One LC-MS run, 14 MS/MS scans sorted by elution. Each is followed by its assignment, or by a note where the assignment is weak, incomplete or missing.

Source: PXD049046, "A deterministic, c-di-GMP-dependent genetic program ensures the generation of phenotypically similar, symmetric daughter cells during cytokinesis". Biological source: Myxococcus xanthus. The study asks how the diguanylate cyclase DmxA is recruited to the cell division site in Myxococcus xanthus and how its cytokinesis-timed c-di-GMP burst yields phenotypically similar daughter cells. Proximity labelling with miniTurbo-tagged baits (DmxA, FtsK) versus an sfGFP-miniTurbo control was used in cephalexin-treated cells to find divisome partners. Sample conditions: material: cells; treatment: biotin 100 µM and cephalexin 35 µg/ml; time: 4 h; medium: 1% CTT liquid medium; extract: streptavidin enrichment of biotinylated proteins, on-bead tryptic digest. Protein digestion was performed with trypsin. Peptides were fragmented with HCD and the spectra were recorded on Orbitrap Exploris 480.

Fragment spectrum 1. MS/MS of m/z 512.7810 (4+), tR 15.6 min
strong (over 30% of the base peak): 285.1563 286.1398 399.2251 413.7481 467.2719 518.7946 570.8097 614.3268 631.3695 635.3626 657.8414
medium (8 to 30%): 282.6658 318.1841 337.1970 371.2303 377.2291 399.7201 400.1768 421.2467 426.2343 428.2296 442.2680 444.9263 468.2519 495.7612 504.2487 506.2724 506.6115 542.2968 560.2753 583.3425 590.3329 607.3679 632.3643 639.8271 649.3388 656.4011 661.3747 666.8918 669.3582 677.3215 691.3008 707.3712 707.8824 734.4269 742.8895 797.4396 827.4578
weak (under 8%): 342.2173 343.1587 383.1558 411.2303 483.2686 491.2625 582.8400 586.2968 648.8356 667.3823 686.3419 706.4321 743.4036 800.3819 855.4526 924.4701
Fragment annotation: 413.7481: y6^2; 542.2968: y9^2; 570.8097: y10^2; 614.3268: y11^2; 657.8414: y12^2; 707.3712: y13^2; 742.8895: y14^2; 467.2719: b5; 282.6658: b6^2; 635.3626: b7; 318.1841: b7^2; 734.4269: b8; 411.2303: b9^2; 483.2686: b11^2; 648.8356: y12-18^2; 607.3679: a7; 706.4321: a8; 649.3388: y12-18^2 isotope
Best candidate: ARPAAPAVSSGAADE(cam)RVPLR, 30%

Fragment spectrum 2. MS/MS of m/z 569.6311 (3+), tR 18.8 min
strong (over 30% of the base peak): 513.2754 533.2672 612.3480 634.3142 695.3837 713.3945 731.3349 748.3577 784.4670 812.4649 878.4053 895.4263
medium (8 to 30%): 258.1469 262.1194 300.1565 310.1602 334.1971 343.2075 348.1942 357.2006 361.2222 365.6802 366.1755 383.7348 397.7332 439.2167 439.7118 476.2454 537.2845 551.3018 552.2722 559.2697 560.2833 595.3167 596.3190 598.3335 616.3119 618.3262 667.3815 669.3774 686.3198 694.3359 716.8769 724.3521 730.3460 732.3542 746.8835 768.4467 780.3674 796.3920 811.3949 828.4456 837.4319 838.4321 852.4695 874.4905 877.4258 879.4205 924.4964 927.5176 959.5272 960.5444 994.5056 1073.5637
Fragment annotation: 361.2222: y3; 476.2454: y4; 533.2672: y5; 634.3142: y6; 748.3577: y7; 895.4263: y8; 994.5056: y9; 513.2754: b4; 612.3480: b5; 713.3945: b6; 357.2006: b6^2; 812.4649: b7; 959.5272: b8; 1073.5637: b9; 537.2845: b9^2; 343.2075: y3-18; 616.3119: y6-18; 730.3460: y7-18; 731.3349: y7-17; 365.6802: y7-18^2; 366.1755: y7-17^2; 877.4258: y8-18; 878.4053: y8-17; 439.2167: y8-18^2; 439.7118: y8-17^2; 595.3167: b5-17; 695.3837: b6-18; 348.1942: b6-18^2; 397.7332: b7-18^2; 784.4670: a7; 262.1194: FN internal
Best candidate: LRQDVTVFNTGDSVR, 99%
Mass error: -1.9 ppm
Intensity explained: 71%
From protein: Large ribosomal subunit protein bL19 (rplS, Q1D6I1)
Taxon: Myxococcus xanthus

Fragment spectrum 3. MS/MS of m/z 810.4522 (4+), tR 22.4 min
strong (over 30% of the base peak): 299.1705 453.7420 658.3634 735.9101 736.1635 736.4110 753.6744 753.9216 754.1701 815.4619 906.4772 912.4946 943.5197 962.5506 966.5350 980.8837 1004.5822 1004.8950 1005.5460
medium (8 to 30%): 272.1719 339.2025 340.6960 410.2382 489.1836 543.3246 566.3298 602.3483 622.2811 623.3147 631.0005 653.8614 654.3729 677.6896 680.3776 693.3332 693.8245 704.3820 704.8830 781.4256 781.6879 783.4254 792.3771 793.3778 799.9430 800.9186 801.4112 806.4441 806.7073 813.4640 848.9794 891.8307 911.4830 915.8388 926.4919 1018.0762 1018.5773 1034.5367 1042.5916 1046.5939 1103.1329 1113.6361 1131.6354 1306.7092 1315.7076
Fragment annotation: 272.1719: y2; 543.3246: y5; 680.3776: y6; 340.6960: y6^2; 906.4772: y8; 453.7420: y8^2; 1034.5367: y9; 1315.7076: y12; 658.3634: y12^2; 799.9430: y15^2; 891.8307: y23^3; 980.8837: y26^3; 735.9101: y26^4; 753.6744: y27^4; 299.1705: b3; 566.3298: b6; 962.5506: b17^2; 1046.5939: b19^2; 1103.1329: b20^2; 339.2025: LQP internal; 410.2382: PALQ internal; 736.1635: y26^4 isotope; 736.4110: y26^4 2nd isotope; 753.9216: y27^4 isotope; 754.1701: y27^4 2nd isotope
Best candidate: VQAPVAAQKPK(bio)PKAPSVPALQPEHSAIPR, 15%; VQAPVAAQK(bio)PKPKAPSVPALQPEHSAIPR, 10%; VQAPVAAQKPKPK(bio)APSVPALQPEHSAIPR, 10%
The fragments leave the site open.

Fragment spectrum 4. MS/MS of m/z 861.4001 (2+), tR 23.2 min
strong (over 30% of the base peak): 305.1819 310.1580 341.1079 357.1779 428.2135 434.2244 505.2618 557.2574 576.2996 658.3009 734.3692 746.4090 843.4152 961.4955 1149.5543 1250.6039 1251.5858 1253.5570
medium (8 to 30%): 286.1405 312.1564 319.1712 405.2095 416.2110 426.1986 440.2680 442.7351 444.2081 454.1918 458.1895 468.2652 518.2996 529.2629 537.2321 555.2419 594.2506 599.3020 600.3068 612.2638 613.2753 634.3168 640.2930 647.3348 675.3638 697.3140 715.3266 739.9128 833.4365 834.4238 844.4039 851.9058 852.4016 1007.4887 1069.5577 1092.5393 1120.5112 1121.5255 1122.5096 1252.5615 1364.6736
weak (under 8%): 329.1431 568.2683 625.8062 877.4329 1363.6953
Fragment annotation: 405.2095: y3; 647.3348: y5; 734.3692: y6; 833.4365: y7; 961.4955: y8; 1092.5393: y9; 1149.5543: y10; 1250.6039: y11; 625.8062: y11^2; 1363.6953: y12; 341.1079: b4-18; 454.1918: b5-18; 555.2419: b6-18; 612.2638: b7-18; 852.4016: parent-18^2; 286.1405: N(deam)GL internal; 444.2081: QVSE internal
Best candidate: EGN(deam)GLTGMQVSELTER, 90%
Mass error: -4.7 ppm
Intensity explained: 32%
From protein: Methyltransferase type 12 domain-containing protein (MXAN_4620, Q1D3I5)
Taxon: Myxococcus xanthus

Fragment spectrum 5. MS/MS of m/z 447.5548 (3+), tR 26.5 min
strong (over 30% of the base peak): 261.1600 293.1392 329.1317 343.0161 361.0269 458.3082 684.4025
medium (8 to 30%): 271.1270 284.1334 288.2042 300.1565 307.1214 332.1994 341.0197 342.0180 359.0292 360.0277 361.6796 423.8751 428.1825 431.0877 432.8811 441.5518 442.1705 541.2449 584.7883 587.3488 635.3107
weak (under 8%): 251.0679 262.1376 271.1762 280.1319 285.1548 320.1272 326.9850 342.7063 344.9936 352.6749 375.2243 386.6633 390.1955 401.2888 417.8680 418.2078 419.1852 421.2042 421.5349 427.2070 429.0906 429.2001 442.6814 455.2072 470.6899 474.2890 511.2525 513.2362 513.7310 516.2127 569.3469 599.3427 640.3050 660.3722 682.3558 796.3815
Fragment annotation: 288.2042: y2; 401.2888: y3; 458.3082: y4; 587.3488: y5; 684.4025: y6; 342.7063: y6^2; 419.1852: y7^2; 511.2525: y9^2; 584.7883: y10^2; 390.1955: y10^3; 635.3107: y11^2; 423.8751: y11^3; 271.1762: y2-17; 569.3469: y5-18; 441.5518: parent-18^3; 300.1565: EGI internal; 332.1994: FIA internal
Best candidate: ATFIADPEGIIR plus a calcium ion in place of two protons (+37.947 Da), site not determined, 90%

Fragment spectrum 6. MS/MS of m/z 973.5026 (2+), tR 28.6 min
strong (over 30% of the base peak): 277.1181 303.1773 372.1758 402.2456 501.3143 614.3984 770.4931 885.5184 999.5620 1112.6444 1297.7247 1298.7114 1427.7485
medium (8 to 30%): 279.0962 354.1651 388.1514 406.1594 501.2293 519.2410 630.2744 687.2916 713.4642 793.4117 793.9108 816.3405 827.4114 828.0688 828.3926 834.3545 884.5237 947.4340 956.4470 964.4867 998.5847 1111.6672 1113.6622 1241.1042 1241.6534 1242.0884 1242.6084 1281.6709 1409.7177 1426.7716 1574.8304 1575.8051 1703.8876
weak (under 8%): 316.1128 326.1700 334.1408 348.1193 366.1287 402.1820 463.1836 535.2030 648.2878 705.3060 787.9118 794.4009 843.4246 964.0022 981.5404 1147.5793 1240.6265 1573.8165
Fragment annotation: 303.1773: y2; 402.2456: y3; 501.3143: y4; 614.3984: y5; 713.4642: y6; 770.4931: y7; 885.5184: y8; 999.5620: y9; 1112.6444: y10; 1298.7114: y12; 1427.7485: y13; 1574.8304: y14; 787.9118: y14^2; 1703.8876: y15; 372.1758: b3; 519.2410: b4; 648.2878: b5; 705.3060: b6; 834.3545: b7; 947.4340: b8; 1281.6709: y12-17; 1409.7177: y13-18; 843.4246: y15-18^2; 354.1651: b3-18; 501.2293: b4-18; 630.2744: b5-18; 687.2916: b6-18; 816.3405: b7-18; 964.4867: parent-18^2; 277.1181: EF internal; 316.1128: EGE internal; 334.1408: FEG internal; 388.1514: EFE-18 internal; 406.1594: EFE internal; 463.1836: EFEG internal
Best candidate: EIEFEGELNN(deam)GVLVVQR, 90%
Mass error: +5.8 ppm
Intensity explained: 71%

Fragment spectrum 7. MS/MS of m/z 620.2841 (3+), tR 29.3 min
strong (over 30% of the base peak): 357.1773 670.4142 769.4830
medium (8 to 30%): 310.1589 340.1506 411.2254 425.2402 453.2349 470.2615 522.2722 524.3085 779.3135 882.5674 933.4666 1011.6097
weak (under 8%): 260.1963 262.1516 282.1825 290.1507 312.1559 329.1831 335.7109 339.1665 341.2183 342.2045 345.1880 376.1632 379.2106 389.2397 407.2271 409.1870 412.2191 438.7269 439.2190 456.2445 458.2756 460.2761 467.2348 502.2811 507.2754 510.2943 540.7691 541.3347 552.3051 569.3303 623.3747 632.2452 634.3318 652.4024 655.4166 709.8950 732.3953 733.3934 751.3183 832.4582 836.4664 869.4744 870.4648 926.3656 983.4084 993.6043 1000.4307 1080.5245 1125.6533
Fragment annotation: 262.1516: y2; 409.1870: y3; 522.2722: y4; 438.7269: y5^2; 933.4666: y6; 467.2348: y6^2; 1080.5245: y7; 540.7691: y7^2; 632.2452: b5; 779.3135: b6; 983.4084: b8; 345.1880: y3-64; 458.2756: y4-64; 751.3183: a6
Best candidate: MRDDNFFGK(bio)LM(ox)SR, 40%

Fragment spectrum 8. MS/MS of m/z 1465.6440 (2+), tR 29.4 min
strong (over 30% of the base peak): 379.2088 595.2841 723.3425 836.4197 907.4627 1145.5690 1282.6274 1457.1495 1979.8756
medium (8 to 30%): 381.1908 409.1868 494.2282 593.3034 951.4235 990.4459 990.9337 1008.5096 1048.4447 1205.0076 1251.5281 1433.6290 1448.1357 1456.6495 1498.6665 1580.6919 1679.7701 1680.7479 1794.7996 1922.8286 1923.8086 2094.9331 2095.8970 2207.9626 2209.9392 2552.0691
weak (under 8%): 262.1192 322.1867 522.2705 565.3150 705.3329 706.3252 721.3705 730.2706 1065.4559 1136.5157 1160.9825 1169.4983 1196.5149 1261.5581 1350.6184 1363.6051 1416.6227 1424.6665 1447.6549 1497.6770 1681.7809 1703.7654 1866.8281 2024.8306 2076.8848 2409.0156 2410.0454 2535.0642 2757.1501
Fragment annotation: 322.1867: y2; 379.2088: y3; 494.2282: y4; 595.2841: y5; 723.3425: y6; 836.4197: y7; 907.4627: y8; 1008.5096: y9; 1145.5690: y10; 1282.6274: y11; 1433.6290: y12; 1580.6919: y13; 1679.7701: y14; 1794.7996: y15; 1922.8286: y17; 1979.8756: y18; 990.4459: y18^2; 2094.9331: y19; 2209.9392: y20; 1169.4983: y21^2; 2409.0156: y22; 1205.0076: y22^2; 1261.5581: y23^2; 1363.6051: y25^2; 262.1192: b3; 409.1868: b4; 522.2705: b5; 593.3034: b6; 721.3705: b7; 951.4235: b9; 1065.4559: b11; 1136.5157: b12; 1251.5281: b13; 1350.6184: b14; 1497.6770: b15; 2207.9626: b21; 2552.0691: b24; 705.3329: y6-18; 706.3252: y6-17; 1416.6227: y12-17; 1160.9825: y21-17^2; 1196.5149: y22-17^2; 1048.4447: b11-17; 2076.8848: b20-18; 2535.0642: b24-17; 381.1908: a4; 565.3150: a6; 1456.6495: parent-18^2; 1457.1495: parent-17^2
Best candidate: GFGFIAQDDGGADVFC(triox)HHTAIQTDGFR, 90%
Mass error: +0.3 ppm
Intensity explained: 88%

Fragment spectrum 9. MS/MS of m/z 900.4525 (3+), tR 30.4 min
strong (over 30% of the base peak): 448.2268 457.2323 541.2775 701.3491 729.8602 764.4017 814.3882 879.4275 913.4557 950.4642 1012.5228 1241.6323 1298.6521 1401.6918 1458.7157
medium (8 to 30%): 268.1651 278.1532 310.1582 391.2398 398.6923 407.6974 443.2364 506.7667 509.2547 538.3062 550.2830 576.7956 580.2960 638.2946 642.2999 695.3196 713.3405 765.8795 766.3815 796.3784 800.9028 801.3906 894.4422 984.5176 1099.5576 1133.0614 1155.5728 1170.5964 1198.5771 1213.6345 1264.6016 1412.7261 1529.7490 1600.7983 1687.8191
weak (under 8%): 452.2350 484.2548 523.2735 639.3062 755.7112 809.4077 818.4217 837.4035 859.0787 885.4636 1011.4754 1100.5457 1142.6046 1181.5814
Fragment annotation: 278.1532: y2; 391.2398: y3; 538.3062: y4; 764.4017: y6; 879.4275: y7; 950.4642: y8; 1401.6918: y10; 701.3491: y10^2; 1458.7157: y11; 729.8602: y11^2; 1529.7490: y12; 1600.7983: y13; 800.9028: y13^2; 1687.8191: y14; 642.2999: b5; 713.3405: b6; 814.3882: b7; 407.6974: b7^2; 913.4557: b8; 457.2323: b8^2; 1012.5228: b9; 506.7667: b9^2; 1099.5576: b10; 550.2830: b10^2; 1170.5964: b11; 1241.6323: b12; 1298.6521: b13; 796.3784: b7-18; 398.6923: b7-18^2; 448.2268: b8-18^2; 541.2775: b10-18^2; 576.7956: b11-18^2; 885.4636: a8; 1142.6046: a11; 1213.6345: a12; 894.4422: parent-18^3; 268.1651: PVA internal; 452.2350: PK(bio) internal; 509.2547: GPK(bio) internal; 523.2735: PK(bio)A internal; 580.2960: AGPK(bio) internal; 638.2946: PK(bio)AD internal
Best candidate: C(cam)REPVATVVSAAGPK(bio)ADPEFLMK, 90%
Mass error: +2.8 ppm
Intensity explained: 85%
From protein: Carbonic anhydrase (MXAN_0617, Q1DEN8)
Taxon: Myxococcus xanthus

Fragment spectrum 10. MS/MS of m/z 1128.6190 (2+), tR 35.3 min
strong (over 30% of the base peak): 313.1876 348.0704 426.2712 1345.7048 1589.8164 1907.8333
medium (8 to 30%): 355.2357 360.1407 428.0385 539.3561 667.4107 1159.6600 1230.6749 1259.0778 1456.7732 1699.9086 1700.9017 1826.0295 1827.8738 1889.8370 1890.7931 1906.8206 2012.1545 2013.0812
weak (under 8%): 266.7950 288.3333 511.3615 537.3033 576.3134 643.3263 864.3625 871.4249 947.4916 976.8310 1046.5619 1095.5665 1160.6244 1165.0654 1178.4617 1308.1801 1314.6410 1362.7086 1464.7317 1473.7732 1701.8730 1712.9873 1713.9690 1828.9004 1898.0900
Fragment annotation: 360.1407: y3; 643.3263: y6; 1589.8164: y15; 313.1876: b3; 426.2712: b4; 539.3561: b5; 667.4107: b6; 1712.9873: b16; 1826.0295: b17; 2012.1545: b19; 1046.5619: b20-17^2; 511.3615: a5; 355.2357: LQL internal
Best candidate: ALQLLQPLGQVHTVDVLADPE, 90%
Mass error: +3.2 ppm
Intensity explained: 32%
From protein: Glutaredoxin (grxD, A0A4Y6C9C3)
Taxon: Myxococcus xanthus

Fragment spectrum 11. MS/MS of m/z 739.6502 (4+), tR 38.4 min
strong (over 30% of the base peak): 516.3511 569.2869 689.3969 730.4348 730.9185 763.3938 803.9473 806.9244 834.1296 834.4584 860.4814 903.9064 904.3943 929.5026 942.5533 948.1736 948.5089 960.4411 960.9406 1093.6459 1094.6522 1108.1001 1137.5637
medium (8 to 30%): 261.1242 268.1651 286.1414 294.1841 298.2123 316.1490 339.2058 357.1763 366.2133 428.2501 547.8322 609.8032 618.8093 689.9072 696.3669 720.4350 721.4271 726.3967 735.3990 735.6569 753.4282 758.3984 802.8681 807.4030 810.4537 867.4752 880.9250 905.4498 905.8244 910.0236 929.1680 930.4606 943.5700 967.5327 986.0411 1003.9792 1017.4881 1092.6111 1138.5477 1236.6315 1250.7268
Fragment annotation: nothing assigned
Best candidate: unidentified

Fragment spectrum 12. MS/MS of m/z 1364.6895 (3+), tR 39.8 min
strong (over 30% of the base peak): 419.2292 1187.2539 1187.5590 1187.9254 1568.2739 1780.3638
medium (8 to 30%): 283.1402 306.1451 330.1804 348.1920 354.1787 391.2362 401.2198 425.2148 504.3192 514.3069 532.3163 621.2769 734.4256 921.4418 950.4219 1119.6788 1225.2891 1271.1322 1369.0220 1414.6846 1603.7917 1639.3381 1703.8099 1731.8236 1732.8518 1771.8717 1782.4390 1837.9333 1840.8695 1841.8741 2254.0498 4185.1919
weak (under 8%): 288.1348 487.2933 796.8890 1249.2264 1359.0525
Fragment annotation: 621.2769: y5; 950.4219: y8; 1840.8695: y16; 1568.2739: y30^2; 1603.7917: y31^2; 1639.3381: y32^2; 1731.8236: y34^2; 1780.3638: y35^2; 348.1920: b3; 419.2292: b4; 532.3163: b5; 1771.8717: y35-17^2; 330.1804: b3-18; 401.2198: b4-18; 514.3069: b5-18; 391.2362: a4; 504.3192: a5; 283.1402: PGQ internal; 288.1348: SFA-18 internal; 306.1451: SFA internal; 354.1787: PGQA internal; 425.2148: PGQAA internal; 1841.8741: y16 isotope
Best candidate: LSFALPGQAAPIVTVALAGGEDATPPMHLDTVTLDTDEEK with an M+1 precursor, 90%
Intensity explained: 66%
From protein: DUF2169 domain-containing protein (MXAN_7132, Q1CWH8)
Taxon: Myxococcus xanthus

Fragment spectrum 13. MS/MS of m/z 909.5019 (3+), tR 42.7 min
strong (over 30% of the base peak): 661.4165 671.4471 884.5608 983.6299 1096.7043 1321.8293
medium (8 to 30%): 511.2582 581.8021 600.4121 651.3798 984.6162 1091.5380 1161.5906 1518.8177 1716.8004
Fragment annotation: 600.4121: y6; 671.4471: y7; 884.5608: y9; 983.6299: y10; 1096.7043: y11; 1321.8293: y14; 661.4165: y14^2; 1161.5906: b11
Best candidate: ADLPVANYFVAAGDPGALVNVAGVAILK with an M+1 precursor, 85%; ADLPVAN(deam)YFVAAGDPGALVNVAGVAILK, 5%
Deamidation and a 13C precursor both add about 1 Da.
Intensity explained: 71%

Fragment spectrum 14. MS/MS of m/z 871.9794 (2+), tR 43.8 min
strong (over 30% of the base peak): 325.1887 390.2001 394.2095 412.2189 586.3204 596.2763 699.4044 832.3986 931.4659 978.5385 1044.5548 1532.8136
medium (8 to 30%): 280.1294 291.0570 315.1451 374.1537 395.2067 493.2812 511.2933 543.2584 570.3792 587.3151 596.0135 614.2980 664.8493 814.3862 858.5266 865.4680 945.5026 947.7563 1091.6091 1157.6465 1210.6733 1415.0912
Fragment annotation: 390.2001: y4; 586.3204: y6; 699.4044: y7; 543.2584: b4; 614.2980: b5; 832.3986: b7; 931.4659: b8; 1044.5548: b9; 1157.6465: b10; 596.2763: b5-18; 814.3862: b7-18; 315.1451: WQ internal; 325.1887: PVQ internal; 412.2189: PVQS internal
Best candidate: EVWQAFAVLLPVQSVG, 90%
Mass error: +2.3 ppm
Intensity explained: 59%
From protein: GMP synthase [glutamine-hydrolyzing] (guaA, A0AAE6G0N5)
Taxon: Myxococcus xanthus